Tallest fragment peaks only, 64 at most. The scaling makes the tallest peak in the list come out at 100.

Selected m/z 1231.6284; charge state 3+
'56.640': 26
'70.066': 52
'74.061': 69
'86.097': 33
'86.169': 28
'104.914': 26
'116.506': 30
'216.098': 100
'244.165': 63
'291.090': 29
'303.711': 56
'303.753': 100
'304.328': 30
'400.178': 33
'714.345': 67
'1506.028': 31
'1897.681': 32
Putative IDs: {"NTTTGDSLTAVDHPLVLESMEFPEPVIELAIEPK": 0.60, "another sequence or form": 0.40}
Neutral mass: 3691.863 Da
Fragment assignments: imm P (70.07), y(1)(2+) (74.06), imm L/I (86.10), b(2) (216.10), y(2) (244.17), b(4)-18 (400.18)

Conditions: The sample was sourced from Fructobacillus tropaeoli. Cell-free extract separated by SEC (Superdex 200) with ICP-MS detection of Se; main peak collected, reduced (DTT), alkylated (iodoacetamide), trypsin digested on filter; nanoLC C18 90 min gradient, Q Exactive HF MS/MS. The sample: strain: CRL 2034; material: cell-free extract; medium: MRSf; time: 24 h growth; extract: size-exclusion chromatography selenium peak fraction, trypsin digest. The peptides come from proteins digested with trypsin. Recorded with HCD fragmentation (instrument: Q Exactive HF).